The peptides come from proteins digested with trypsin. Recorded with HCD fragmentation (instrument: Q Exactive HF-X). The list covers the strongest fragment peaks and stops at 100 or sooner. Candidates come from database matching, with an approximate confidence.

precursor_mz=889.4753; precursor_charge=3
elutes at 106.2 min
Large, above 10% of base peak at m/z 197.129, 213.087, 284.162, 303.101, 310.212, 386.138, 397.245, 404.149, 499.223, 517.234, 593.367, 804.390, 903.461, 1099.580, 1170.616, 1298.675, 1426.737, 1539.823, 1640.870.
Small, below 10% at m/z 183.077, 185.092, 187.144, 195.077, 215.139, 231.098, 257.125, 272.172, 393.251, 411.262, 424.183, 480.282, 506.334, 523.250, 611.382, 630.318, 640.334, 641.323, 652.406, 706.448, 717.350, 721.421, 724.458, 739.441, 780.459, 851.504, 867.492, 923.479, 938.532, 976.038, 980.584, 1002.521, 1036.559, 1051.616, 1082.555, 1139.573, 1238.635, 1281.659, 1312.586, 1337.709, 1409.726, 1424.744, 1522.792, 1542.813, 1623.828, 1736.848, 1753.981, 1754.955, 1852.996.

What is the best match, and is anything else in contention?
[+42.0106]-METIISPVITLQQAPVVYTTTYR (99%)

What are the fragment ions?
641.323 [y5], 804.390 [y6], 903.461 [y7], 1002.521 [y8], 1099.580 [y9], 1170.616 [y10], 1298.675 [y11], 1426.737 [y12], 1539.823 [y13], 1640.870 [y14], 303.101 [b2], 404.149 [b3], 517.234 [b4], 630.318 [b5], 717.350 [b6], 523.250 [y4-NH3], 1082.555 [y9-NH3], 1281.659 [y11-NH3], 1522.792 [y13-NH3], 1623.828 [y14-NH3], 386.138 [b3-H2O], 499.223 [b4-H2O], 185.092 [internal SP], 187.144 [internal TI-CO], 197.129 [internal PV], 213.087 [internal ET-H2O], 215.139 [internal TI], 231.098 [internal ET], 257.125 [internal QQ], 284.162 [internal SPV], 310.212 [internal PVI], 397.245 [internal ISPV], 411.262 [internal IISP], 652.406 [internal PVITLQ]

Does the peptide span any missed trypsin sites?
The peptide contains none.